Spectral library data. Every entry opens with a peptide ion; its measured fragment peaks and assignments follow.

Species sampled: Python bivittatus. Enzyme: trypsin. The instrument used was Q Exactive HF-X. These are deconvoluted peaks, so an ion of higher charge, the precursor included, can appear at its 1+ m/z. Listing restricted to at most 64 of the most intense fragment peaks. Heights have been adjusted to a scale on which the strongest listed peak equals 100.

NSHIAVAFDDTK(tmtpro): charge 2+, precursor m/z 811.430
(110.07, 44) H immonium; (138.07, 6); (175.12, 2); (223.16, 15) int. HI-CO; (225.10, 4) int. SH
(230.17, 10); (233.18, 3); (251.15, 17) int. HI; (277.14, 3); (286.09, 3)
(291.12, 15); (303.12, 21); (304.18, 6); (305.21, 7) intact tag; (321.13, 39) b3-H2O
(322.11, 9) b3-NH3; (322.19, 8) int. HIA; (323.23, 5); (338.18, 4) b7-H2O^2; (339.14, 100) b3
(366.18, 3); (388.29, 5); (409.22, 3) int. SHIA; (419.20, 2); (421.26, 4) int. HIAV
(424.23, 11) a4; (434.21, 4) b4-H2O; (435.20, 6) b4-NH3; (437.21, 3); (451.32, 23) y1
(452.23, 39) b4; (492.29, 3); (495.27, 5) a5; (505.25, 4) b5-H2O; (506.24, 7) b5-NH3
(508.29, 2); (509.25, 3); (523.26, 50) b5; (552.37, 36) y2; (594.34, 5) a6
(604.32, 3) b6-H2O; (605.30, 3) b6-NH3; (622.33, 19) b6; (665.37, 2) a7; (667.39, 21) y3
(693.37, 7) b7; (718.37, 2); (771.36, 3); (782.42, 22) y4; (842.40, 2)
(911.48, 2) y5-H2O; (929.49, 34) y5; (941.47, 3); (982.52, 3) y6-H2O; (1000.53, 58) y6
(1012.51, 2); (1081.59, 2) y7-H2O; (1099.60, 25) y7; (1152.62, 4) y8-H2O; (1170.63, 47) y8
(1283.72, 12) y9; (1420.78, 3) y10; (1463.72, 3); (1621.83, 3)
Certainty: 0.99

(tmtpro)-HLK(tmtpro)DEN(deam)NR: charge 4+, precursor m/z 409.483
(110.07, 68) H immonium; (112.09, 7) R-NH3 immonium; (136.08, 6); (148.97, 3); (153.15, 4)
(154.15, 12); (156.08, 4); (158.09, 10) y1-NH3; (161.00, 6); (175.12, 27) y1
(207.64, 83); (209.65, 70); (210.15, 31); (210.70, 8); (211.16, 3)
(211.66, 27); (212.16, 8); (212.93, 9); (221.01, 4); (221.64, 42) b1^2
(230.17, 7); (230.94, 5); (233.18, 5); (248.19, 8); (261.17, 15)
(262.17, 24); (272.14, 16) y2-NH3; (289.16, 83) y2; (296.93, 4); (305.21, 55) intact tag
(316.00, 5); (323.22, 21); (388.29, 27); (404.19, 9) y3; (414.28, 35) a1
(419.26, 3); (442.27, 100) b1; (461.30, 15); (515.22, 5) y4-H2O; (533.23, 20) y4
(545.78, 5); (548.34, 6) int. K(tmtpro)D; (609.30, 6); (631.23, 3) y5-NH3; (636.38, 9)
(648.26, 36) y5; (662.40, 5); (663.40, 7); (792.41, 7) int. K(tmtpro)DEN(deam); (919.42, 3)
(920.42, 7); (924.44, 4); (925.44, 11); (959.52, 3); (1025.53, 10)
(1031.56, 33); (1038.52, 10); (1059.55, 4); (1080.56, 36) y6; (1102.69, 16) b4
(1185.67, 12); (1188.68, 31); (1193.64, 14) y7; (1346.75, 4) b6
Certainty: 0.99

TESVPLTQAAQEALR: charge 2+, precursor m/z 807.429
(140.07, 1); (158.09, 1) y1-NH3; (159.11, 4); (168.07, 1); (175.12, 8) y1
(183.15, 11) int. PL-CO; (185.09, 1); (199.07, 2); (203.10, 11) a2; (211.14, 7) int. PL
(213.09, 1) b2-H2O; (215.14, 2) int. LT; (230.11, 1) int. TQ; (231.10, 25) b2; (282.11, 2)
(288.20, 1) y2; (294.18, 2) int. PLT-H2O; (300.12, 42) b3-H2O; (305.16, 2); (312.19, 4) int. PLT
(318.13, 18) b3; (359.24, 4) y3; (371.19, 4); (389.20, 2); (399.19, 6) b4-H2O
(419.20, 1); (436.23, 3); (440.25, 2) int. PLTQ; (488.28, 2) y4; (511.29, 2) int. PLTQA
(590.33, 3) y11-H2O^2; (616.34, 3) y5; (678.35, 2); (687.38, 8) y6; (758.42, 12) y7
(789.39, 6); (790.37, 1); (839.43, 1); (869.45, 2) y8-NH3; (886.47, 10) y8
(910.46, 1); (970.50, 1) y9-NH3; (987.52, 22) y9; (1100.61, 7) y10; (1153.63, 2)
(1179.65, 2) y11-H2O; (1180.64, 3) y11-NH3; (1197.66, 100) y11; (1296.73, 2) y12; (1383.76, 5) y13
Certainty: 0.99

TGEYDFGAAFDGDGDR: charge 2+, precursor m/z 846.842
(110.07, 7); (112.09, 4) R-NH3 immonium; (113.07, 3); (120.08, 23) F immonium; (136.08, 43) Y immonium
(141.07, 5) b2-H2O; (158.09, 6) y1-NH3; (159.08, 71) b2; (171.08, 8); (175.12, 58) y1
(187.07, 24) int. GE; (200.10, 3) int. GAA; (205.10, 4) int. FG; (219.08, 3); (230.17, 5)
(235.11, 5); (247.11, 11); (251.10, 6); (260.12, 11) a3; (265.12, 7) int. EY-CO
(270.11, 12) b3-H2O; (275.10, 9) int. EY-H2O; (276.13, 5) int. FGA; (279.10, 14) int. YD; (288.12, 73) b3
(293.11, 7) int. EY; (314.13, 5); (320.12, 7) int. DFG; (323.23, 9); (330.14, 4) y3-NH3
(347.17, 97) y3; (350.13, 9) int. GEY; (357.14, 4); (385.14, 4); (390.13, 9) int. EYD-H2O
(390.16, 11); (405.18, 4) int. AAFD; (408.14, 3) int. EYD; (423.19, 4) a4; (433.17, 3) b4-H2O
(445.17, 3) y4-NH3; (447.15, 3); (451.18, 7) b4; (451.32, 11); (462.20, 6) y4
(465.16, 6) int. GEYD; (502.19, 6) y5-NH3; (519.22, 98) y5; (530.19, 3); (548.20, 9) b5-H2O
(566.21, 10) b5; (617.22, 4) y6-NH3; (634.24, 21) y6; (661.46, 11); (781.31, 35) y7
(792.50, 3); (852.35, 50) y8; (923.39, 27) y9; (963.38, 3) y10-NH3; (980.41, 100) y10
(1127.48, 61) y11; (1225.48, 3) y12-NH3; (1242.50, 41) y12; (1405.57, 18) y13
Certainty: 0.99